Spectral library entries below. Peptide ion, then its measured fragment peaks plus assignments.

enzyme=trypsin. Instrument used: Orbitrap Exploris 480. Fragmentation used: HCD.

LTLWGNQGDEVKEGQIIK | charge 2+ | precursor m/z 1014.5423
MZ = 1702.8210, I = 11
MZ = 1700.8693, I = 26, id = y15
MZ = 1684.8271, I = 9
MZ = 1514.7815, I = 100, id = y14
MZ = 1497.7621, I = 23, id = y14-17
MZ = 1457.7620, I = 28, id = y13
MZ = 1442.6807, I = 11
MZ = 1441.7028, I = 12
MZ = 1440.7333, I = 8, id = y13-17
MZ = 1368.6770, I = 10
MZ = 1343.7152, I = 22, id = y12
MZ = 1326.6942, I = 22, id = y12-17
MZ = 1255.5916, I = 10
MZ = 1215.6577, I = 73, id = y11
MZ = 1197.6167, I = 9
MZ = 1158.6331, I = 14, id = y10
MZ = 1143.5093, I = 8
MZ = 1043.6105, I = 25, id = y9
MZ = 1016.5737, I = 25
MZ = 1006.0320, I = 23, id = parent-17^2
MZ = 997.5187, I = 9
MZ = 958.4962, I = 17, id = y17^2 13C
MZ = 957.9989, I = 10, id = y17^2
MZ = 957.4438, I = 12
MZ = 956.4659, I = 10
MZ = 914.5704, I = 22, id = y8
MZ = 907.9769, I = 37, id = y16^2 13C
MZ = 907.4769, I = 26, id = y16^2
MZ = 899.4625, I = 10
MZ = 851.4350, I = 70, id = y15^2 13C
MZ = 850.9340, I = 54, id = y15^2
MZ = 843.4086, I = 14
MZ = 842.9221, I = 23, id = y15-17^2 13C
MZ = 842.4240, I = 20, id = y15-17^2
MZ = 815.5001, I = 45, id = y7
MZ = 813.4271, I = 10, id = b7
MZ = 796.4018, I = 9, id = b7-17
MZ = 758.3940, I = 34, id = y14^2 13C
MZ = 757.8952, I = 30, id = y14^2
MZ = 729.3847, I = 11, id = y13^2
MZ = 687.4033, I = 36, id = y6
MZ = 669.3942, I = 18, id = y6-18
MZ = 571.3230, I = 16, id = b5
MZ = 558.3610, I = 37, id = y5
MZ = 556.3093, I = 17
MZ = 514.3033, I = 19, id = b4
MZ = 486.3085, I = 17, id = a4
MZ = 486.2117, I = 9, id = internal-WGNQ
MZ = 458.2412, I = 8, id = internal-TLWG
MZ = 373.2798, I = 17, id = y3
MZ = 358.1497, I = 11, id = internal-WGN
MZ = 328.2235, I = 11, id = b3
MZ = 310.2123, I = 100, id = b3-18
MZ = 300.1701, I = 20, id = internal-LW
MZ = 272.1768, I = 18, id = internal-LW-28
MZ = 260.1967, I = 43, id = y2
MZ = 215.1388, I = 43, id = b2
MZ = 197.1284, I = 41, id = b2-18
MZ = 187.1441, I = 26, id = a2
MZ = 159.0918, I = 99, id = imm W
MZ = 147.1129, I = 40, id = y1
MZ = 141.1025, I = 13
MZ = 130.0863, I = 14, id = y1-17
MZ = 129.1021, I = 27, id = y1-18
Posterior probability: 99%

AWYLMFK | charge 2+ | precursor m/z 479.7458
MZ = 887.4492, I = 6, id = y6
MZ = 701.5194, I = 4
MZ = 701.3689, I = 71, id = y5
MZ = 555.2611, I = 3, id = internal-YLMF
MZ = 538.3039, I = 24, id = y4
MZ = 527.2736, I = 4
MZ = 490.3019, I = 3
MZ = 463.2350, I = 4, id = internal-WYL
MZ = 435.7148, I = 6, id = y6-17^2
MZ = 425.2218, I = 47, id = y3
MZ = 421.1895, I = 3, id = b3
MZ = 408.1945, I = 21, id = y3-17
MZ = 390.1828, I = 3
MZ = 363.1735, I = 5
MZ = 361.2702, I = 2
MZ = 350.1489, I = 7, id = internal-WY
MZ = 322.1525, I = 4, id = internal-WY-28
MZ = 305.1295, I = 3
MZ = 294.1809, I = 73, id = y2
MZ = 279.1161, I = 3, id = internal-MF
MZ = 277.1545, I = 64, id = y2-17
MZ = 276.1713, I = 10, id = y2-18
MZ = 258.1237, I = 52, id = b2
MZ = 251.1215, I = 15, id = internal-MF-28
MZ = 249.1599, I = 22
MZ = 245.1328, I = 7, id = internal-LM
MZ = 230.1287, I = 86, id = a2
MZ = 228.9954, I = 6
MZ = 228.9667, I = 7
MZ = 217.1374, I = 4, id = internal-LM-28
MZ = 213.1024, I = 5
MZ = 187.0867, I = 100
MZ = 185.1087, I = 7
MZ = 177.5425, I = 3
MZ = 170.0612, I = 13
MZ = 169.0757, I = 3
MZ = 166.3781, I = 2
MZ = 159.0918, I = 24, id = imm W
MZ = 158.0837, I = 5
MZ = 147.1129, I = 36, id = y1
MZ = 136.0754, I = 21, id = imm Y
MZ = 132.0927, I = 3
MZ = 132.0806, I = 62
MZ = 130.0862, I = 12, id = y1-17
MZ = 130.0657, I = 12
MZ = 129.1022, I = 19, id = y1-18
MZ = 120.0811, I = 8, id = imm F
Posterior probability: 99%

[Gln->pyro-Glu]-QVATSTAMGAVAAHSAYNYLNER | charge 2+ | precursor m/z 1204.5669
MZ = 1938.9084, I = 6, id = y18
MZ = 1837.8674, I = 19, id = y17
MZ = 1768.7892, I = 10
MZ = 1767.8145, I = 31
MZ = 1766.8358, I = 37, id = y16
MZ = 1637.7566, I = 16
MZ = 1635.7928, I = 71, id = y15
MZ = 1578.7662, I = 21, id = y14
MZ = 1507.7296, I = 47, id = y13
MZ = 1437.6868, I = 6, id = b16
MZ = 1408.6626, I = 100, id = y12
MZ = 1391.6469, I = 6, id = y12-17
MZ = 1366.6383, I = 8, id = b15
MZ = 1337.6238, I = 70, id = y11
MZ = 1279.6162, I = 12, id = b14
MZ = 1266.5850, I = 86, id = y10
MZ = 1251.6038, I = 6
MZ = 1249.5612, I = 7, id = y10-17
MZ = 1197.0527, I = 6
MZ = 1196.0654, I = 31, id = parent-17^2
MZ = 1195.5673, I = 14, id = parent-18^2
MZ = 1129.5256, I = 84, id = y9
MZ = 1042.4954, I = 31, id = y8
MZ = 1013.9770, I = 9, id = y19^2 13C
MZ = 1013.4817, I = 7, id = y19^2
MZ = 1000.4720, I = 9, id = b11
MZ = 971.4568, I = 29, id = y7
MZ = 969.9581, I = 8, id = y18^2
MZ = 919.4393, I = 10, id = y17^2
MZ = 901.4091, I = 23, id = b10
MZ = 883.9179, I = 12, id = y16^2
MZ = 830.3706, I = 31, id = b9
MZ = 818.3956, I = 19, id = y15^2
MZ = 812.3625, I = 9, id = b9-18
MZ = 808.3933, I = 20, id = y6
MZ = 789.8857, I = 7, id = y14^2
MZ = 773.3517, I = 19, id = b8
MZ = 754.3692, I = 10, id = y13^2
MZ = 704.8339, I = 8, id = y12^2
MZ = 694.3531, I = 13, id = y5
MZ = 642.3086, I = 31, id = b7
MZ = 633.7922, I = 7
MZ = 624.2983, I = 97, id = b7-18
MZ = 620.2704, I = 9
MZ = 606.2885, I = 11
MZ = 571.2719, I = 9, id = b6
MZ = 553.2610, I = 42, id = b6-18
MZ = 535.2513, I = 27
MZ = 531.2930, I = 13, id = y4
MZ = 470.2244, I = 9, id = b5
MZ = 452.2129, I = 25, id = b5-18
MZ = 434.2032, I = 15
MZ = 418.2046, I = 16, id = y3
MZ = 383.1925, I = 87, id = b4
MZ = 365.1820, I = 15, id = b4-18
MZ = 355.1956, I = 7, id = a4
MZ = 304.1628, I = 6, id = y2
MZ = 282.1450, I = 11, id = b3
MZ = 242.1134, I = 7
MZ = 228.9914, I = 6
MZ = 175.1190, I = 22, id = y1
MZ = 171.0762, I = 7
MZ = 145.0973, I = 7
MZ = 133.8997, I = 9
Posterior probability: 99%

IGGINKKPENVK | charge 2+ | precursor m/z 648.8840
MZ = 1183.6765, I = 12, id = y11
MZ = 1150.6499, I = 13, id = b11
MZ = 1126.6669, I = 7, id = y10
MZ = 1051.5835, I = 14, id = b10
MZ = 1037.5773, I = 13
MZ = 956.5547, I = 46, id = y8
MZ = 939.5316, I = 10, id = y8-17
MZ = 938.5255, I = 9
MZ = 937.5436, I = 8, id = b9
MZ = 925.4878, I = 11
MZ = 842.5099, I = 27, id = y7
MZ = 810.4441, I = 18
MZ = 788.4250, I = 12
MZ = 714.4146, I = 54, id = y6
MZ = 711.4566, I = 21, id = b7
MZ = 696.4063, I = 13, id = y6-18
MZ = 640.3737, I = 37, id = parent-17^2
MZ = 639.8839, I = 21, id = parent-18^2
MZ = 632.3300, I = 8
MZ = 592.3429, I = 100, id = y11^2
MZ = 586.3196, I = 95, id = y5
MZ = 583.8295, I = 17, id = y11-17^2
MZ = 583.3503, I = 15, id = b6
MZ = 579.3041, I = 6
MZ = 575.8313, I = 15, id = b11^2
MZ = 568.3147, I = 8, id = y5-18
MZ = 563.8319, I = 33, id = y10^2
MZ = 561.8367, I = 39
MZ = 557.2955, I = 7
MZ = 555.3240, I = 6, id = y10-17^2
MZ = 553.3215, I = 8
MZ = 535.3221, I = 12, id = y9^2
MZ = 526.2979, I = 9, id = b10^2
MZ = 505.2924, I = 11
MZ = 493.2513, I = 8
MZ = 489.2676, I = 7, id = y4
MZ = 482.1601, I = 8
MZ = 478.7781, I = 21, id = y8^2
MZ = 470.2686, I = 9, id = y8-17^2
MZ = 455.2631, I = 10, id = b5
MZ = 440.2140, I = 11, id = internal-PENV
MZ = 438.2351, I = 8, id = b5-17
MZ = 412.2177, I = 6
MZ = 410.2396, I = 7
MZ = 360.2218, I = 13, id = y3
MZ = 345.1010, I = 7
MZ = 342.1764, I = 12, id = internal-GGIN
MZ = 341.2188, I = 9, id = b4
MZ = 341.1459, I = 10, id = internal-PEN
MZ = 313.2231, I = 51, id = a4
MZ = 257.1973, I = 6, id = internal-KK
MZ = 246.1811, I = 16, id = y2
MZ = 243.1453, I = 29, id = internal-NK
MZ = 228.9676, I = 8
MZ = 228.1344, I = 59, id = b3
MZ = 226.1183, I = 14
MZ = 200.1393, I = 9, id = a3
MZ = 183.1130, I = 6
MZ = 175.1186, I = 6
MZ = 171.1127, I = 22, id = b2
MZ = 147.1133, I = 40, id = y1
MZ = 143.1180, I = 24, id = a2
MZ = 130.0863, I = 16, id = y1-17
MZ = 129.1022, I = 49, id = y1-18
Posterior probability: 99%

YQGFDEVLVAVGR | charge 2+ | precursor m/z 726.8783
MZ = 1289.6904, I = 2, id = y12
MZ = 1273.6737, I = 4
MZ = 1272.6527, I = 12, id = y12-17
MZ = 1161.6257, I = 100, id = y11
MZ = 1144.5977, I = 2, id = y11-17
MZ = 1143.6233, I = 3, id = y11-18
MZ = 1142.6008, I = 1
MZ = 1104.6040, I = 13, id = y10
MZ = 957.5351, I = 30, id = y9
MZ = 842.5086, I = 23, id = y8
MZ = 824.5015, I = 2, id = y8-18
MZ = 781.3940, I = 2
MZ = 760.3881, I = 2
MZ = 713.4671, I = 15, id = y7
MZ = 709.3583, I = 3
MZ = 705.2504, I = 2
MZ = 668.3086, I = 2
MZ = 661.3172, I = 2
MZ = 659.2665, I = 2
MZ = 650.3433, I = 1
MZ = 636.3386, I = 6, id = y12-18^2
MZ = 614.3970, I = 26, id = y6
MZ = 560.1995, I = 3
MZ = 553.2826, I = 4
MZ = 548.2297, I = 2
MZ = 541.2488, I = 1
MZ = 501.3137, I = 13, id = y5
MZ = 468.2249, I = 3
MZ = 451.1953, I = 2
MZ = 431.1565, I = 4
MZ = 402.2449, I = 17, id = y4
MZ = 392.1469, I = 2, id = internal-FDE
MZ = 349.1501, I = 14, id = b3
MZ = 344.1448, I = 2, id = internal-DEV
MZ = 333.1571, I = 2, id = internal-QGF
MZ = 332.1260, I = 2, id = b3-17
MZ = 331.2081, I = 5, id = y3
MZ = 331.1405, I = 1, id = b3-18
MZ = 320.1258, I = 2, id = internal-GFD
MZ = 311.1400, I = 2
MZ = 292.1291, I = 26, id = b2
MZ = 283.1443, I = 3
MZ = 275.1020, I = 11, id = b2-17
MZ = 264.1346, I = 3, id = a2
MZ = 258.0763, I = 4
MZ = 247.1086, I = 2
MZ = 245.0765, I = 3, id = internal-DE
MZ = 232.1406, I = 11, id = y2
MZ = 229.0003, I = 2
MZ = 228.9696, I = 7
MZ = 215.1145, I = 2, id = y2-17
MZ = 202.0875, I = 2
MZ = 186.0882, I = 4, id = internal-QG
MZ = 181.1178, I = 2
MZ = 181.0972, I = 48
MZ = 181.0621, I = 3
MZ = 175.1192, I = 7, id = y1
MZ = 158.0925, I = 2, id = y1-17
MZ = 147.0444, I = 4
MZ = 136.0758, I = 93, id = imm Y
MZ = 136.0652, I = 2
MZ = 129.1827, I = 2
MZ = 129.0723, I = 4
MZ = 120.0810, I = 6, id = imm F
Posterior probability: 99%